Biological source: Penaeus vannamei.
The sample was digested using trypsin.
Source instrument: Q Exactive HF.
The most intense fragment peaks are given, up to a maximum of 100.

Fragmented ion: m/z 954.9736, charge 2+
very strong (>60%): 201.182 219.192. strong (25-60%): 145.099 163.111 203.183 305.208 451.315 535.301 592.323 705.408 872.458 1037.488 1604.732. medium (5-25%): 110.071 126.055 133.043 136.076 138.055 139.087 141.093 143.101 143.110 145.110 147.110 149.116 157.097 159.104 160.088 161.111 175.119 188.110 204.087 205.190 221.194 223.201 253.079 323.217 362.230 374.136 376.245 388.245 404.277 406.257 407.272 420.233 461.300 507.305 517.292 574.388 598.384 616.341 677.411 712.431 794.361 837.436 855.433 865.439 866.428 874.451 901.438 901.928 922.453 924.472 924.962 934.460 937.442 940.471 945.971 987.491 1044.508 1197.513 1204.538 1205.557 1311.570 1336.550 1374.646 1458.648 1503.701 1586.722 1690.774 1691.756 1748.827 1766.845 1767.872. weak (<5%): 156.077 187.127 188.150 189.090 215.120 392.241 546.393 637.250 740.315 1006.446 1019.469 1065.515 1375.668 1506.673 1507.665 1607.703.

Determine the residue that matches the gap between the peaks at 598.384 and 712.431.
The separation is 114.047, consistent with asparagine (N) at residue mass 114.043.

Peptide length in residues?
11 residues long.

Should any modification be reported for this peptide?
Reportable modification: yes; an iTRAQ 8-plex tag on the N-terminus, carbamidomethylation on C5, deamidation on N7, carbamidomethylation on C8 and an iTRAQ 8-plex tag on K11.

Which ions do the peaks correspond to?
y1: 451.315
y2: 598.384
y3: 712.431
y4: 872.458
y5: 987.491
y6: 1044.508
y7: 1204.538
y9: 1374.646
y10: 1503.701
b1: 406.257
b2: 535.301
b3: 592.323
b4: 705.408
b5: 865.439
b6: 922.453
b7: 1037.488
b8: 1197.513
b9: 1311.570
b10: 1458.648
y4-NH3: 855.433
b2-H2O: 517.292
b7-H2O: 1019.469
a2: 507.305
a4: 677.411
precursor-H2O^2: 945.971
C(cam) immonium: 133.043

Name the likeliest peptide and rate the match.
[iTRAQ8plex]-TEGLC[Carbamidomethyl]GN[Deamidated]C[Carbamidomethyl]NFK[iTRAQ8plex]
Confidence: almost certain

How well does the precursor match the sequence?
That is an error of -0.2 ppm, since the calculated m/z is 954.9738.

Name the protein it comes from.
Putative hemocytin (C7M84_019118, A0A3R7P7D5), residues 2689 to 2699.

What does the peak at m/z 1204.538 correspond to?
m/z 1204.538 = y7; the last 7 residues (CGNCNFK), charge 1+.